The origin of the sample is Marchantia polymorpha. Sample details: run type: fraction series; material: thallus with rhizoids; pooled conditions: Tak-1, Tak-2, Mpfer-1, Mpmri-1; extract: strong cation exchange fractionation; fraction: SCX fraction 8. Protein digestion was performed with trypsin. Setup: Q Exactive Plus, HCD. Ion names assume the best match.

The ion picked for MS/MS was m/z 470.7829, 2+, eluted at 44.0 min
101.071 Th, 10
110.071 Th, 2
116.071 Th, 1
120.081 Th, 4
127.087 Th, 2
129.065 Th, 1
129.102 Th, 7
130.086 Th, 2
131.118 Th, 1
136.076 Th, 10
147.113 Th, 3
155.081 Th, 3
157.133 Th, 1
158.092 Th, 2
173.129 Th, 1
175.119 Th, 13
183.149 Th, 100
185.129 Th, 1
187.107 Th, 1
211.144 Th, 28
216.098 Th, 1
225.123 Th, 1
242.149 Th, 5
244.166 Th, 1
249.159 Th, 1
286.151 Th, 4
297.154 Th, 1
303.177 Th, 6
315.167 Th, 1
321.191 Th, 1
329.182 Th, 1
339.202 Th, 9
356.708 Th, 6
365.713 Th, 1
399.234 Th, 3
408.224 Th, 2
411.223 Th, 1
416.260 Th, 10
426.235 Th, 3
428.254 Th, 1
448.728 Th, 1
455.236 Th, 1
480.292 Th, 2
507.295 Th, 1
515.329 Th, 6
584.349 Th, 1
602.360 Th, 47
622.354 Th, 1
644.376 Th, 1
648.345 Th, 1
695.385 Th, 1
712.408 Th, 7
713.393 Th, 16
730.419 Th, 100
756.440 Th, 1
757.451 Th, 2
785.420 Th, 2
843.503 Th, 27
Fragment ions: y1 +R 175.12 | y2 +Q 303.18 | y3 +L 416.26 | y4 +V 515.33 | y5 +S 602.36 | y6 +Q 730.42 | y6^2 365.71 | y7 +I 843.50 | b2 +PI 211.14 | b3 +Q 339.20 | b4 +S 426.24 | y1-17 158.09 | y2-17 286.15 | y3-17 399.23 | y5-18 584.35 | y6-18 712.41 | y6-17 713.39 | y6-18^2 356.71 | b3-18 321.19 | b4-18 408.22 | b5-18 507.30 | a2 183.15 | int SV 187.11 | int QS 216.10 | int IQ 242.15 | int QSV-18 297.15 | int QSV 315.17 | int IQS 329.18 | Imm-Q 101.07
Match: PIQSVLQR (0.99)
Modified residues: none | Chemical formula: C41H73N13O12 | Bond coverage: 7 of 7 | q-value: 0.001 | Measured neutral mass: 939.551 Da | Residues the ladder does not order: none